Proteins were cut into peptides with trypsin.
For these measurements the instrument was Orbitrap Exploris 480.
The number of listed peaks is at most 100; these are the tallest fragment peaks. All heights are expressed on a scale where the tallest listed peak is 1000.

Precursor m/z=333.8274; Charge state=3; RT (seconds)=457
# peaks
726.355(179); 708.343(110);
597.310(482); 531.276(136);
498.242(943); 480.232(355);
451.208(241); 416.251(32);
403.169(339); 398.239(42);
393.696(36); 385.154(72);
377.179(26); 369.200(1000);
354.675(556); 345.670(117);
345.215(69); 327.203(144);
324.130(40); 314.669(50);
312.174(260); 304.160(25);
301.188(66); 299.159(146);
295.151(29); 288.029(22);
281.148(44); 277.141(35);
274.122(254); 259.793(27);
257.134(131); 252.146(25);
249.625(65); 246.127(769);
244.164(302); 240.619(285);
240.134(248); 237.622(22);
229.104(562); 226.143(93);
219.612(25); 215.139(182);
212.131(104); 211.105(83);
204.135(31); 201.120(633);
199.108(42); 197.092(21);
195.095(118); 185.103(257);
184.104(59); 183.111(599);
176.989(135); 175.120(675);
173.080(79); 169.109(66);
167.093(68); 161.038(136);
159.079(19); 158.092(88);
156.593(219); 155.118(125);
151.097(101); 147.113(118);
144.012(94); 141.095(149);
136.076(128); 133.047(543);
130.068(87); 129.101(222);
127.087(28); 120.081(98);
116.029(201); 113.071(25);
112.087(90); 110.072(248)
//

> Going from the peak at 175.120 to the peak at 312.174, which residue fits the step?
Measured gap 137.054 versus residue mass 137.059: a match to histidine (H).

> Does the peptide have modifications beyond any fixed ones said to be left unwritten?
Yes. To be listed: carbamidomethylation on C1.

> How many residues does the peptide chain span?
Peptide length = 8 residues.

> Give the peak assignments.
110.072 immonium H, 112.087 immonium R-NH3, 156.593 y(2)++, 158.092 y(1)-NH3, 175.120 y(1), 185.103 y(3)++, 240.619 y(4)-H2O++, 246.127 a(2), 249.625 y(4)++, 274.122 b(2), 295.151 y(2)-NH3, 299.159 y(5)++, 312.174 y(2), 324.130 int EGH, 354.675 y(6)-H2O++, 369.200 y(3), 385.154 b(3)-H2O, 403.169 b(3), 480.232 y(4)-H2O, 498.242 y(4), 597.310 y(5), 708.343 y(6)-H2O, 726.355 y(6)

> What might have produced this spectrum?
C(+57.02)LEVEGHR
Certainty: high, 99%